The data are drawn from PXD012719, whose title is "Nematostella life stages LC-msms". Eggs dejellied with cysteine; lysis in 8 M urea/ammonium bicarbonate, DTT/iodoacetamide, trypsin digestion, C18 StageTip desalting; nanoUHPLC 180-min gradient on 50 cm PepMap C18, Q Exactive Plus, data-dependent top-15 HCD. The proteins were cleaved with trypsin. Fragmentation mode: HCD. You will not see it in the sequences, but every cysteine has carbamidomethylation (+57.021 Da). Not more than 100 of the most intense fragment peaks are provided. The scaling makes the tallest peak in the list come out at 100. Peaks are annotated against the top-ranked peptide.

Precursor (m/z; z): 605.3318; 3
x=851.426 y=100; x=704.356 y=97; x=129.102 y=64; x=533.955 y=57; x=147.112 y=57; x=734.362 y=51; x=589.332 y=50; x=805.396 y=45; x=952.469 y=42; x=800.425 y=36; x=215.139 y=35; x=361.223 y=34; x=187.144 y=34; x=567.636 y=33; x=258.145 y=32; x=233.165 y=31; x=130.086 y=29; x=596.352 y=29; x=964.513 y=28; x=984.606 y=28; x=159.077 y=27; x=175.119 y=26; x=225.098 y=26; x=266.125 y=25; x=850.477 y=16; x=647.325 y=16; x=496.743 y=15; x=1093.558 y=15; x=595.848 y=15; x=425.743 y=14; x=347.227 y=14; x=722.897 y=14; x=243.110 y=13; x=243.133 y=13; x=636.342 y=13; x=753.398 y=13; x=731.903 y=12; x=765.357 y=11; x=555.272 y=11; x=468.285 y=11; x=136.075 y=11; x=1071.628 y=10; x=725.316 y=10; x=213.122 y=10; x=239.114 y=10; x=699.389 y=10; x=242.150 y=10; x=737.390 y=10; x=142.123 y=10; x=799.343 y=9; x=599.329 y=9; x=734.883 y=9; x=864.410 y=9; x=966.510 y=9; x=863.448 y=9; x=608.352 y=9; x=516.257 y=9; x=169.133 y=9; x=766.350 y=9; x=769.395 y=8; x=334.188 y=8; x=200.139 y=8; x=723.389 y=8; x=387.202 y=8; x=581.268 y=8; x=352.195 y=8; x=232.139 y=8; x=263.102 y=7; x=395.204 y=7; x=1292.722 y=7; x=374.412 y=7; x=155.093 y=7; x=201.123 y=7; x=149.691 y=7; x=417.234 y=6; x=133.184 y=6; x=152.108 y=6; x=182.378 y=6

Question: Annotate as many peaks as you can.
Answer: y1-H2O 129.102, y1-NH3 130.086, y1 147.112, a2 187.144, internal SI 201.123, b2 215.139, internal TH 239.114, internal NQ 243.110, internal LE 243.133, internal FD 263.102, internal HQ 266.125, b3-H2O 334.188, y3 347.227, b3 352.195, b6++ 361.223, b7-NH3++ 417.234, b7++ 425.743, y13+++ 533.955, y14+++ 567.636, y5 589.332, prec-H2O+++ 599.329, b5 608.352, y6 704.356, y12-H2O++ 722.897, y12-NH3++ 723.389, y12++ 731.903, b13-NH3++ 769.395, y13++ 800.425, b7 850.477, y7 851.426, y8 964.513, y9 1093.558

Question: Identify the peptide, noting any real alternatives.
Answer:
1. LTHQKLELFDNQSIK (0.99)